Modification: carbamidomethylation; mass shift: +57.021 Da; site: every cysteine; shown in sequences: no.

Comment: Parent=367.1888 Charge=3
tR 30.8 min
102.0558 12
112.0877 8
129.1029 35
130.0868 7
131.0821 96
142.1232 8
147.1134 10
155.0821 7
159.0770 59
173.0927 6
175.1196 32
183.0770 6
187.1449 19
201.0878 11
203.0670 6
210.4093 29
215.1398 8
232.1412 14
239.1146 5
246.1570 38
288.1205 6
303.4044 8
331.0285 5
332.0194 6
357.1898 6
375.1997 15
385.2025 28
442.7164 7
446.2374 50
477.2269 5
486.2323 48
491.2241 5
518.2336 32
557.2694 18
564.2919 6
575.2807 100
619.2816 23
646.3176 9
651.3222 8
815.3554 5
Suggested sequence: KSDTSSYRR (99%)
Calculated monoisotopic mass: 1098.5418 Da
Precursor mass error: +2.5 ppm
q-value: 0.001
Peaks accounted for:
102.0558 12 = unassigned
112.0877 8 = imm. R-NH3
129.1029 35 = unassigned
130.0868 7 = unassigned
131.0821 96 = unassigned
142.1232 8 = unassigned
147.1134 10 = unassigned
155.0821 7 = unassigned
159.0770 59 = unassigned
173.0927 6 = unassigned
175.1196 32 = y1
183.0770 6 = unassigned
187.1449 19 = unassigned
201.0878 11 = unassigned
203.0670 6 = unassigned
210.4093 29 = unassigned
215.1398 8 = unassigned
232.1412 14 = unassigned
239.1146 5 = unassigned
246.1570 38 = unassigned
288.1205 6 = unassigned
303.4044 8 = unassigned
331.0285 5 = unassigned
332.0194 6 = unassigned
357.1898 6 = unassigned
375.1997 15 = unassigned
385.2025 28 = y6^2
442.7164 7 = y7^2
446.2374 50 = unassigned
477.2269 5 = y8-H2O^2
486.2323 48 = y8^2
491.2241 5 = unassigned
518.2336 32 = unassigned
557.2694 18 = unassigned
564.2919 6 = y4-NH3
575.2807 100 = unassigned
619.2816 23 = unassigned
646.3176 9 = unassigned
651.3222 8 = y5-NH3
815.3554 5 = unassigned

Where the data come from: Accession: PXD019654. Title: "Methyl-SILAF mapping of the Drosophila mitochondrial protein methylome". Species of origin: Drosophila melanogaster. Protein digestion was performed with trypsin. Fragmentation method: HCD.